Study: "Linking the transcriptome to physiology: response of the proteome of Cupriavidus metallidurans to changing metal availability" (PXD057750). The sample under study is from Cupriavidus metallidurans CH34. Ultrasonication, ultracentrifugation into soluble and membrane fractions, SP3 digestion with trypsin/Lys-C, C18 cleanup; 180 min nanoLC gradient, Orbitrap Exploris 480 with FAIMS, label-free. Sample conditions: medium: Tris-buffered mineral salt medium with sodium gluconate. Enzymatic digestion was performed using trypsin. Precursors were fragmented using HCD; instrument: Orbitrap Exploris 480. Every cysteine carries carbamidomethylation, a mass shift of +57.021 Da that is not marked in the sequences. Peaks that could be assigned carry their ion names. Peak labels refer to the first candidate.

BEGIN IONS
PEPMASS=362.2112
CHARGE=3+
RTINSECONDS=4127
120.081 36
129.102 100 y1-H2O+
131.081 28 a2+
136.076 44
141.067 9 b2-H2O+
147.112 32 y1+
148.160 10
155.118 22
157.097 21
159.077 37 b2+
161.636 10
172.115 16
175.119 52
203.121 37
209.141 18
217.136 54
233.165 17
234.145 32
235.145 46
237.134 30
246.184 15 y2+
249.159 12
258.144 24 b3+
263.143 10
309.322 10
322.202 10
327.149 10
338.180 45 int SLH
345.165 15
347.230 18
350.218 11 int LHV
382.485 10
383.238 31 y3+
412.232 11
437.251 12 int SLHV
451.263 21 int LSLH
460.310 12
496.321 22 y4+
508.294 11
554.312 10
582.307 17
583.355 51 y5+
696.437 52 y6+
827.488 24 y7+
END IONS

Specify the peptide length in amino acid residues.
Length: 10 residues.

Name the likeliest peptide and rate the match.
TGVMLSLHVK
Probability: 99%